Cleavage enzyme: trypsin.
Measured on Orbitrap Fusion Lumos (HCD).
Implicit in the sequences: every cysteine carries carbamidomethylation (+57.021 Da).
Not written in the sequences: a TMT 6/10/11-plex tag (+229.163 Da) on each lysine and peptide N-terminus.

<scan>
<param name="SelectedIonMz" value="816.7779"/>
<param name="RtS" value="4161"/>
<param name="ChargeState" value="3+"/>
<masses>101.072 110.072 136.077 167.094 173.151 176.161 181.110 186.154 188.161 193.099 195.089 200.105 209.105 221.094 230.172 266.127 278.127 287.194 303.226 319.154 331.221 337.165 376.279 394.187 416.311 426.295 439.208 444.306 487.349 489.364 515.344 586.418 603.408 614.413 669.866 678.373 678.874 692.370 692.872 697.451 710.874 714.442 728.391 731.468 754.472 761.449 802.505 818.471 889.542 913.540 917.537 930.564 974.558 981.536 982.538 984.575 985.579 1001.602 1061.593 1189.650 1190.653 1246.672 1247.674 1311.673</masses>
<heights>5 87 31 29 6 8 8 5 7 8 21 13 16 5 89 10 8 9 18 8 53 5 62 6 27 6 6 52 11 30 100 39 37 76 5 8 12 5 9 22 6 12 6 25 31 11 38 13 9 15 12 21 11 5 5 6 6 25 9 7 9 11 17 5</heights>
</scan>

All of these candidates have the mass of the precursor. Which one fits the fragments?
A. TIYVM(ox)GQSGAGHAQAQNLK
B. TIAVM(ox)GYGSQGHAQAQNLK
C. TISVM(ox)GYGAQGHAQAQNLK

Candidate B.

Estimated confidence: high, 99%
Ion assignments:
101.072  Imm-Q
110.072  Imm-H
136.077  Imm-Y
167.094  int GH-CO
181.110  int HA-CO
193.099  int GY-CO
195.089  int GH
200.105  int AQ
209.105  int HA
221.094  int GY
230.172  whole tag
266.127  int GHA
303.226  a1
331.221  b1
337.165  int HAQ
376.279  y1
394.187  int QGHA
416.311  a2
426.295  b2-H2O
444.306  b2
487.349  a3
489.364  y2
515.344  b3
586.418  a4
603.408  y3
614.413  b4
697.451  b5-CH4SO
714.442  y4-NH3
731.468  y4
754.472  b6-CH4SO
761.449  b5
802.505  y5
818.471  b6
913.540  y6-NH3
917.537  b7-CH4SO
930.564  y6
974.558  b8-CH4SO
981.536  b7
982.538  b7 13C
984.575  y7-NH3
985.579  y7-NH3 13C
1001.602  y7
1061.593  b9-CH4SO
1189.650  b10-CH4SO
1190.653  b10-CH4SO 13C
1246.672  b11-CH4SO